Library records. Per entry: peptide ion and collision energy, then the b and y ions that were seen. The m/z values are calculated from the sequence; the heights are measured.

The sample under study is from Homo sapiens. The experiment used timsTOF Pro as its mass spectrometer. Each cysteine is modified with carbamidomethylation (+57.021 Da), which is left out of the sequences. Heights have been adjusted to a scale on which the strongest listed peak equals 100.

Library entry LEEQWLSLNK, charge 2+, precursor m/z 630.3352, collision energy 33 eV
261.156 41 y2
374.240 62 y3
461.272 66 y4
500.235 100 b4
574.356 63 y5
686.314 53 b5
760.435 38 y6
888.494 37 y7
1017.536 41 y8
1146.579 6 y9

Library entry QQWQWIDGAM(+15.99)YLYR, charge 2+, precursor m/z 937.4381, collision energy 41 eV
257.124 80 b2
338.182 47 y2
451.266 100 y3
571.262 32 b4
614.330 64 y4
757.342 41 b5
761.365 46 y5
832.402 61 y6
870.426 60 b6
889.424 39 y7
985.453 31 b7
1004.451 57 y8
1117.535 38 y9
1303.614 26 y10
1431.673 7 y11
1617.752 18 y12

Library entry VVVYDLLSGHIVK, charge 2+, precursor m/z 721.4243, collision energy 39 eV
298.213 38 b3
359.265 50 y3
496.324 59 y4
553.346 11 y5
576.303 45 b5
640.378 100 y6
689.387 47 b6
753.462 34 y7
866.546 73 y8
889.503 43 b8
981.573 42 y9
1144.636 49 y10
1196.667 11 b11
1243.704 16 y11

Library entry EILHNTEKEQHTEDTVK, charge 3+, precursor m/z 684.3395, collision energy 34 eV
347.229 66 y3
415.206 57 y7(2+)
493.277 46 b4
591.298 44 y5
672.326 73 y11(2+)
692.346 46 y6
722.849 52 y12(2+)
779.871 23 y13(2+)
829.405 56 y7
837.410 34 b7
848.400 100 y14(2+)
904.942 34 y15(2+)
952.953 51 b16(2+)
957.464 34 y8
965.505 23 b8

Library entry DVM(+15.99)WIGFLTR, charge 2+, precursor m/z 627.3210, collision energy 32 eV
362.138 100 b3
389.251 82 y3
536.319 51 y4
548.217 56 b4
593.341 65 y5
706.425 54 y6
892.504 14 y7
1039.539 53 y8

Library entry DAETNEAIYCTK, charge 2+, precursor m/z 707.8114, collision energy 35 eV
248.160 69 y2
408.191 100 y3
531.205 17 b5
571.254 40 y4
684.339 39 y5
755.376 43 y6
998.461 33 y8
1099.509 23 y9
1299.589 20 y11